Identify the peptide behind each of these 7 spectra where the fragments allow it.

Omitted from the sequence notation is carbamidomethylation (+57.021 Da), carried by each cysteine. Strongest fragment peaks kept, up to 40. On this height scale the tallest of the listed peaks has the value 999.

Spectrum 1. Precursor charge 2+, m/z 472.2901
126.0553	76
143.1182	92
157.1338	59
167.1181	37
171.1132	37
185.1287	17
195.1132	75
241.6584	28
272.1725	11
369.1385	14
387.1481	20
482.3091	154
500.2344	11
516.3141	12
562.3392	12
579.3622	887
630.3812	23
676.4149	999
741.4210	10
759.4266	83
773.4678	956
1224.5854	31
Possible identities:
1. AVPPPPLPR, 90%
Modified residues: none | Calculated mass: 942.5651 Da
Fragment ions: 272.1725 [y(2)], 482.3091 [y(4)], 241.6584 [y(4)^2+], 579.3622 [y(5)], 676.4149 [y(6)], 773.4678 [y(7)], 171.1132 [b(2)], 562.3392 [y(5)-NH3], 143.1182 [a(2)], 167.1181 [int(PP-CO)], 195.1132 [int(PP)]

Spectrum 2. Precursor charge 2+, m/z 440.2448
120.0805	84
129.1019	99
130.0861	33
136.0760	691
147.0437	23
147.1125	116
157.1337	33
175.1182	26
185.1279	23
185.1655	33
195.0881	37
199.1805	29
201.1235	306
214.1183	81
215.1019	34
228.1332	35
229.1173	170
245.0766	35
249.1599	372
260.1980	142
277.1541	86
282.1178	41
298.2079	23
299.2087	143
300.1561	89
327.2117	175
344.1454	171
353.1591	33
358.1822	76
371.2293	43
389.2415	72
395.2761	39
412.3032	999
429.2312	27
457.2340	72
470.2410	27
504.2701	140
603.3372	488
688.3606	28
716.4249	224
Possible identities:
1. YLVDELK, 95%
Modified residues: none | Calculated mass: 878.4749 Da
Fragment ions: 147.1125 [y(1)], 260.1980 [y(2)], 389.2415 [y(3)], 504.2701 [y(4)], 603.3372 [y(5)], 716.4249 [y(6)], 277.1541 [b(2)], 129.1019 [y(1)-H2O], 130.0861 [y(1)-NH3], 371.2293 [y(3)-H2O], 249.1599 [a(2)], 215.1019 [int(VD)], 245.0766 [int(DE)], 344.1454 [int(VDE)], 457.2340 [int(LVDE)], 136.0760 [imm Y]

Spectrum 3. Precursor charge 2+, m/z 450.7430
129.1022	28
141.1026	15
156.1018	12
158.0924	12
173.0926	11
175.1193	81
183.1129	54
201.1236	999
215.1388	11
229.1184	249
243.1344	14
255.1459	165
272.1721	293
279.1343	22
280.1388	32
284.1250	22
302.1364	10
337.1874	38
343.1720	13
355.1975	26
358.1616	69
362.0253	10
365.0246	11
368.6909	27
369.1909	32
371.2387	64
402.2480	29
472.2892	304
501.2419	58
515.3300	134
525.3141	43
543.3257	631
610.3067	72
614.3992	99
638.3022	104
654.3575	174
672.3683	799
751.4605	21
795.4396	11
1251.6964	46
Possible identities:
1. DLEATVPR, 95%
Modified residues: none | Calculated mass: 899.4712 Da
Fragment ions: 175.1193 [y(1)], 272.1721 [y(2)], 371.2387 [y(3)], 472.2892 [y(4)], 543.3257 [y(5)], 672.3683 [y(6)], 229.1184 [b(2)], 358.1616 [b(3)], 158.0924 [y(1)-NH3], 255.1459 [y(2)-NH3], 525.3141 [y(5)-H2O], 654.3575 [y(6)-H2O], 201.1236 [a(2)], 173.0926 [int(AT)], 215.1388 [int(LE-CO)], 243.1344 [int(LE)], 284.1250 [int(EAT-H2O)], 302.1364 [int(EAT)]

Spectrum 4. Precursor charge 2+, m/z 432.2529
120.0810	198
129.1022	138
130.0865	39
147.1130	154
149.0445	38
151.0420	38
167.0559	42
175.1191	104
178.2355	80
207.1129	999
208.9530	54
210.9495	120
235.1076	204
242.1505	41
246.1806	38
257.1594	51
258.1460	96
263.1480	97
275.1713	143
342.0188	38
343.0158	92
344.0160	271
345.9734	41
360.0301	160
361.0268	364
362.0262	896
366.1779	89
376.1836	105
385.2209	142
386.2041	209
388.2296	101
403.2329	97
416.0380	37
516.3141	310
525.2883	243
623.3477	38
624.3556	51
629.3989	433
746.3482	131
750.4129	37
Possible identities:
1. SFIIQQK, 90%
Modified residues: none | Calculated mass: 862.4913 Da
Fragment ions: 147.1130 [y(1)], 275.1713 [y(2)], 403.2329 [y(3)], 516.3141 [y(4)], 629.3989 [y(5)], 235.1076 [b(2)], 129.1022 [y(1)-H2O], 130.0865 [y(1)-NH3], 257.1594 [y(2)-H2O], 258.1460 [y(2)-NH3], 385.2209 [y(3)-H2O], 386.2041 [y(3)-NH3], 207.1129 [a(2)], 242.1505 [int(IQ)], 120.0810 [imm F]

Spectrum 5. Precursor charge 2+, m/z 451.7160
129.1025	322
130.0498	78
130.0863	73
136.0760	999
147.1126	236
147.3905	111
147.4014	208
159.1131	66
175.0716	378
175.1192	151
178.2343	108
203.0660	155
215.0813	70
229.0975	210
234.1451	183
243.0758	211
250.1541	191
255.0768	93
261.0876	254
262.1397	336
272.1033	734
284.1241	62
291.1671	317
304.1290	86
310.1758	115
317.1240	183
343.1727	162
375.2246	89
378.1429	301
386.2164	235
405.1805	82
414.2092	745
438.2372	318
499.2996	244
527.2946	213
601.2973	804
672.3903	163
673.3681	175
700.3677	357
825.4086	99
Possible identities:
1. DSVYFGSK, 98%
Modified residues: none | Calculated mass: 901.4181 Da
Fragment ions: 147.1126 [y(1)], 234.1451 [y(2)], 291.1671 [y(3)], 438.2372 [y(4)], 601.2973 [y(5)], 700.3677 [y(6)], 203.0660 [b(2)], 129.1025 [y(1)-H2O], 130.0863 [y(1)-NH3], 284.1241 [b(3)-H2O], 175.0716 [a(2)], 136.0760 [imm Y]

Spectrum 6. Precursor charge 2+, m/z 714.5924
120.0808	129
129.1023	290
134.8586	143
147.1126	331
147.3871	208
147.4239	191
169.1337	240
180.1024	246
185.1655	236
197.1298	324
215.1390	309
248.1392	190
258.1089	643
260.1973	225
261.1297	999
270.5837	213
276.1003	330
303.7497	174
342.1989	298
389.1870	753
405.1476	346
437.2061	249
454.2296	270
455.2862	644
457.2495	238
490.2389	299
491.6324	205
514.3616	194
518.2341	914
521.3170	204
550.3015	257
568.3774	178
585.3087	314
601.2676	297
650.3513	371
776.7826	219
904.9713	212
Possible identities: no peptide assigned

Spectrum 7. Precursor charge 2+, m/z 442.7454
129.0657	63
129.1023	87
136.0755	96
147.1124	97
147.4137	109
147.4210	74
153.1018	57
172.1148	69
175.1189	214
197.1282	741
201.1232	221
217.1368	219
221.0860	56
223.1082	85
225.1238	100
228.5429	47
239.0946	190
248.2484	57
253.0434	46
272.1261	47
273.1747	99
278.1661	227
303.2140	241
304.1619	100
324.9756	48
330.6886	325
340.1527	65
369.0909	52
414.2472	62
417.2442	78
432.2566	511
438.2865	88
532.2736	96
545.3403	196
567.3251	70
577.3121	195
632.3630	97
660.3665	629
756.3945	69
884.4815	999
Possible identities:
1. [Gln->pyro-Glu]-QIDIERK, 80%
2. anything else, 20%
Fragment ions: 147.1124 [y(1)], 303.2140 [y(2)], 432.2566 [y(3)], 545.3403 [y(4)], 273.1747 [y(4)^2+], 660.3665 [y(5)], 330.6886 [y(5)^2+], 225.1238 [b(2)], 340.1527 [b(3)], 129.1023 [y(1)-H2O], 414.2472 [y(3)-H2O], 197.1282 [a(2)], 884.4815 [prec]

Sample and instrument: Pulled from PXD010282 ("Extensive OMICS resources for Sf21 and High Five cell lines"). The study covers Spodoptera frugiperda and Trichoplusia ni. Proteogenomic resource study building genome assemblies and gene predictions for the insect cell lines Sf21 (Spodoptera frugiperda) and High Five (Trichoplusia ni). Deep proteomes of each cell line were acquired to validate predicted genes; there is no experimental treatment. Peptides were generated by digestion with trypsin. Fragments with a clear isotope pattern were recalculated as singly charged ions.